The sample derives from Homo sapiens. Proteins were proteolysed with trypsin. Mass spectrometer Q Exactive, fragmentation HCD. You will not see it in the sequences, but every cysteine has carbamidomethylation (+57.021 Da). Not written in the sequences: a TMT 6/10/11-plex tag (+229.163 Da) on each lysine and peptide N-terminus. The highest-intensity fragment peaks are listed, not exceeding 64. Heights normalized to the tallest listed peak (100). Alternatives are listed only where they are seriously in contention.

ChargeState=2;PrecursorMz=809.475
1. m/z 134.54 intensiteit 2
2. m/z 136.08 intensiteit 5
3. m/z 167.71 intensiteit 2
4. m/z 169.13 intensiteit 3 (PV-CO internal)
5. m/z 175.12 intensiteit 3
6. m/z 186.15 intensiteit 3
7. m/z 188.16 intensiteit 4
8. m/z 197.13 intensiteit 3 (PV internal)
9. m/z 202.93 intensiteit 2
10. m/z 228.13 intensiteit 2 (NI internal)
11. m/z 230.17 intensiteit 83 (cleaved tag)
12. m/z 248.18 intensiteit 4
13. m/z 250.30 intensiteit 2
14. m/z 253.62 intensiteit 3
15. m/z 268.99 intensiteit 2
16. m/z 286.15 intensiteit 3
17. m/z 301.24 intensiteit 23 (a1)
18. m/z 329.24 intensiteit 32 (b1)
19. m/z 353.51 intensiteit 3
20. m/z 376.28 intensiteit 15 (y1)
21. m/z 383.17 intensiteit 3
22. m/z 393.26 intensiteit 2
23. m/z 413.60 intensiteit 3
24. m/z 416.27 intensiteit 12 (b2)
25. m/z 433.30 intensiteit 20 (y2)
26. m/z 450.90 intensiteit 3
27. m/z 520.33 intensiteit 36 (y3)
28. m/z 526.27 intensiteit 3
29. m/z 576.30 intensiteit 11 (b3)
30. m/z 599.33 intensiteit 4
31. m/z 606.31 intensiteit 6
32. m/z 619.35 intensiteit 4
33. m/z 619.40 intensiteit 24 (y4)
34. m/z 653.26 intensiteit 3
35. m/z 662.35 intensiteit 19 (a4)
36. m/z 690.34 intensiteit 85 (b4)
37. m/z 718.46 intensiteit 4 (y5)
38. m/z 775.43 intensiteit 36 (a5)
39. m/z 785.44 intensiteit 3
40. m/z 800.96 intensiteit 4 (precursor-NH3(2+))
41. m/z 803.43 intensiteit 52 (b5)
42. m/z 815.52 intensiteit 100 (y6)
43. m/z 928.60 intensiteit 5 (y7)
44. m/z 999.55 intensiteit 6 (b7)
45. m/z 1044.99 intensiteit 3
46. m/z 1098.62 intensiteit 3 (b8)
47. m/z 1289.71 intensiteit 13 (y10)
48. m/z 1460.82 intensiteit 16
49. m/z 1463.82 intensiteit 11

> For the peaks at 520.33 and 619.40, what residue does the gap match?
The gap is 99.07, which matches valine (V), residue mass 99.07.

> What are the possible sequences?
VSCNIPVVSGK (0.99)

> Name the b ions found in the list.
b1, b2, b3, b4, b5, b7 and b8.

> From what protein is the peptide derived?
Fibrinogen beta chain (FGB, P02675), residues 229 to 239.

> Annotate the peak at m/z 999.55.
Peak m/z 999.55 -> b7: the first 7 residues (VSCNIPV), charge 1+.